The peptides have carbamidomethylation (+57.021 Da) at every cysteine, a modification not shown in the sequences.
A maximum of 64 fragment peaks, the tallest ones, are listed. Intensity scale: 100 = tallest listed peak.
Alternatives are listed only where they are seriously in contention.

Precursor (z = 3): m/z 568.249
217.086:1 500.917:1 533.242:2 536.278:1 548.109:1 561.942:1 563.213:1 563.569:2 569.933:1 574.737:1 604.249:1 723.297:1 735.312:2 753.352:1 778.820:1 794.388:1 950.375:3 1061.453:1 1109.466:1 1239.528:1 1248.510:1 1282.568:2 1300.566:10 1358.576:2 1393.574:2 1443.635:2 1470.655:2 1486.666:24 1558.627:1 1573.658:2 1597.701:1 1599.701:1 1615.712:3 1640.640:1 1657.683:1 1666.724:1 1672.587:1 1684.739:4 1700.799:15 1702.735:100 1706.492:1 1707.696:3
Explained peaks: prec 1702.735, y12 1486.666, y10 1300.566, b9 950.375, y13 1615.712, y10-H2O 1282.568, b12 1393.574, y13-H2O 1597.701
Putative IDs:
* SESVPPVTDWAWYK, carrying a calcium ion in place of two protons (+37.947 Da) at an undetermined site, probability 40%
* another sequence or form, probability 60%
Precursor neutral mass: 1701.725 Da

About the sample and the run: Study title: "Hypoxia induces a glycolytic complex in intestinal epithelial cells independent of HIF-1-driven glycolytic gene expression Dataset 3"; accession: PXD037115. Taxonomy: Homo sapiens. Conditions of this sample: strain: Caco-2; material: cells. Proteins were cut into peptides with trypsin. Instrument used: Q Exactive. Fragments with a clear isotope pattern were recalculated as singly charged ions.